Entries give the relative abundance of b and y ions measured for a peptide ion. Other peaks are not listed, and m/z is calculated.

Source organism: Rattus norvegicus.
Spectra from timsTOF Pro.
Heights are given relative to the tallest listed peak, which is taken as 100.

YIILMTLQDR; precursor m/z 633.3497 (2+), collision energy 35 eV
(390.239) 38 <b3>
(418.204) 79 <y3>
(531.289) 77 <y4>
(632.336) 51 <y5>
(634.363) 75 <b5>
(763.377) 56 <y6>
(876.461) 100 <y7>
(989.545) 97 <y8>

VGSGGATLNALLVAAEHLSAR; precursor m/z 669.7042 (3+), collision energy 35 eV
(429.209) 8 <b6>
(477.262) 68 <y9^2+>
(583.331) 100 <y5>
(590.346) 66 <y11^2+>
(625.864) 55 <y12^2+>
(712.374) 47 <y6>
(739.428) 74 <y14^2+>
(783.411) 68 <y7>
(828.421) 27 <b10>
(854.448) 40 <y8>
(882.492) 54 <y18^2+>
(941.505) 30 <b11>
(953.516) 22 <y9>
(954.518) 17 <y20^2+>
(1054.589) 27 <b12>
(1066.600) 34 <y10>

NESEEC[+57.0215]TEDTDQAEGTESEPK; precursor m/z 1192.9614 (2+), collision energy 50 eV
(244.166) 91 <y2>
(589.210) 74 <b5>
(589.283) 48 <y5>
(690.330) 100 <y6>
(747.352) 60 <y7>
(749.241) 22 <b6>
(876.395) 73 <y8>
(947.432) 49 <y9>
(1094.358) 56 <b9>
(1190.517) 53 <y11>
(1291.565) 42 <y12>
(1310.432) 42 <b11>

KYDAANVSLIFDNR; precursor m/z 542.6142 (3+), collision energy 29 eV
(425.209) 52 <b8^2+>
(481.751) 33 <b9^2+>
(549.267) 26 <b5>
(551.257) 100 <y4>
(663.310) 52 <b6>
(664.341) 48 <y5>
(667.839) 23 <y12^2+>
(762.378) 14 <b7>
(777.425) 36 <y6>
(849.410) 26 <b8>
(864.457) 53 <y7>
(962.494) 37 <b9>
(963.526) 24 <y8>